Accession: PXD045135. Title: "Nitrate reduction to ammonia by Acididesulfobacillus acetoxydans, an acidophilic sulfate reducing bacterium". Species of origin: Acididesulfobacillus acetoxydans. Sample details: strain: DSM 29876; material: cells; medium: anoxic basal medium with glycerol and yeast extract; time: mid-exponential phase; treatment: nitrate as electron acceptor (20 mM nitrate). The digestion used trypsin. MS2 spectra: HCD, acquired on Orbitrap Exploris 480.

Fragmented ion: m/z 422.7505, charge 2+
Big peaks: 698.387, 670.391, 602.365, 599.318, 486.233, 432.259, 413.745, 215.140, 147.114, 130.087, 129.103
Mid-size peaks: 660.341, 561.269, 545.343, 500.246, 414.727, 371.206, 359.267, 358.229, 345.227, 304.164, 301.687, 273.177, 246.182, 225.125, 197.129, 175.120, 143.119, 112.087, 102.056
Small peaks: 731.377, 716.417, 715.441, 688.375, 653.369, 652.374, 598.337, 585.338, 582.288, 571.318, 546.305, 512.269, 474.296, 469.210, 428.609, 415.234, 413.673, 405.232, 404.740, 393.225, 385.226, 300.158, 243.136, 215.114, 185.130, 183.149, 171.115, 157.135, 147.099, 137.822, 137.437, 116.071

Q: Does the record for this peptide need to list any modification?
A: No modifications to list.

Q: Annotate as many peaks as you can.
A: 147.114 = y1, 246.182 = y2, 359.267 = y3, 474.296 = y4, 371.206 = b3, 486.233 = b4, 599.318 = b5, 698.387 = b6, 129.103 = y1-H2O, 130.087 = y1-NH3, 571.318 = y5-H2O, 469.210 = b4-NH3, 582.288 = b5-NH3, 670.391 = a6, 413.745 = precursor-H2O(2+), 112.087 = Imm-R-NH3

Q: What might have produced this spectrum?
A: RVDDLVK
Probability correct: 0.85
Other candidates: something unlisted (0.15)
Looks chimeric with: ELGLKER, 2+, precursor 422.75. Ions: 175.120 = y1, 243.136 = b2, 300.158 = b3, 304.164 = y2, 432.259 = y3, 545.343 = y4, 602.365 = y5